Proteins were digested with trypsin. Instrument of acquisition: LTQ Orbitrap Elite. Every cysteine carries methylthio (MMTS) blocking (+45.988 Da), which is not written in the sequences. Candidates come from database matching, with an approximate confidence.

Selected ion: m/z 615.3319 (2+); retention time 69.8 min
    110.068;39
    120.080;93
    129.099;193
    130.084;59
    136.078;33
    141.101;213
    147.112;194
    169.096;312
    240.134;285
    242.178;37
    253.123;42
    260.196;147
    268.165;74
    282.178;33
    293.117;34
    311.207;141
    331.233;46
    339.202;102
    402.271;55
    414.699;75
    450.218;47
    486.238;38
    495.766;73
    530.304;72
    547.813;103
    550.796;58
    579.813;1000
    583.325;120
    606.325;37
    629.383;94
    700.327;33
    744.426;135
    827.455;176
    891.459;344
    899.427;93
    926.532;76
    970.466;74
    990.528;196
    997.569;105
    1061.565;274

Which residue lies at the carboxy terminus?
Lysine, written K.

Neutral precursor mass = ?
1228.649 Da [(m/z − 1.00728) × 2].

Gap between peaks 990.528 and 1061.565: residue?
A difference of 71.037 is observed; it matches alanine (A), residue mass 71.037.

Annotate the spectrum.
mz,ion
579.81,y11(2+)
891.46,y8
169.10,b2
240.13,b3
1061.57,y10
141.10,a2
990.53,y9
147.11,y1
260.20,y2
311.21,a4
744.43,y7
997.57,y10-CH4SO
547.81,y11-CH4SO(2+)
339.20,b4
899.43,b9
926.53,y9-CH4SO
268.17,PAV internal
970.47,b10
495.77,y9(2+)
130.08,y1-NH3
402.27,y4
331.23,y3
486.24,b5
606.33,precursor-H2O(2+)
700.33,b7

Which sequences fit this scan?
1. APAVM(ox)DVQAALK | 0.99

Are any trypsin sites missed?
None were missed.